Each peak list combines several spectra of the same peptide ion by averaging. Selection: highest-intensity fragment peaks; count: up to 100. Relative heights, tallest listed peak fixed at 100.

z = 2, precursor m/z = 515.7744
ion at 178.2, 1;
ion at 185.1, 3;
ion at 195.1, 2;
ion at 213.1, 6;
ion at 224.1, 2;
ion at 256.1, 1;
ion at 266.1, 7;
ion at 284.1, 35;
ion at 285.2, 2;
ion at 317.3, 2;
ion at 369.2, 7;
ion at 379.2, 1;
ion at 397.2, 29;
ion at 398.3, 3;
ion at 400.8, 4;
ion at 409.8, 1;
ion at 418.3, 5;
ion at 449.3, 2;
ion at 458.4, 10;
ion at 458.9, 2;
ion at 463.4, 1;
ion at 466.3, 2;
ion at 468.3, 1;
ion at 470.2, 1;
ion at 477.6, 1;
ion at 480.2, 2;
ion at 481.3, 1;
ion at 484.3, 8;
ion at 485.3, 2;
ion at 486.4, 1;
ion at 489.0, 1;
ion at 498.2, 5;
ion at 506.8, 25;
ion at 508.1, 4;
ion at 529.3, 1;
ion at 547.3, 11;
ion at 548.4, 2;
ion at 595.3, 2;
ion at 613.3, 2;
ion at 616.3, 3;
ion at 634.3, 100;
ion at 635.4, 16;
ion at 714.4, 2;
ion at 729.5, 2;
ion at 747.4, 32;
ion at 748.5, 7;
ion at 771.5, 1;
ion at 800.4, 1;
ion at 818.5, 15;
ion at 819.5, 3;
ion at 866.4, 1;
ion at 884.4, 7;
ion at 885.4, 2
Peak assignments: y6 = 634.3; b3 = 284.1; y7 = 747.4; b4 = 397.2; parent-H2O^2+ = 506.8; y6 13C = 635.4; y8 = 818.5; y5 = 547.3; y9^2+ = 458.4; b5 = 484.3; b3-H2O = 266.1; a4 = 369.2; y7 13C = 748.5; b9 = 884.4; b2 = 213.1; y4 = 418.3; y8 13C = 819.5; a2 = 185.1; b4 13C = 398.3; y6-H2O = 616.3; b7 = 714.4; y3 = 317.3; b9 13C = 885.4; b6 = 613.3; b5 13C = 485.3; y5 13C = 548.4
Proposed sequence: DPALSETGIK
Confidence: almost certain
Modifications: none; Intensity explained: 88%; Backbone bonds with an ion: 8 of 9; Order not shown by the fragments: G8-I9

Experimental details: The analysed material came from Schizosaccharomyces pombe. The peptide ions were fragmented by CID. Fragments were measured at unit resolution, so match them within 0.5 m/z.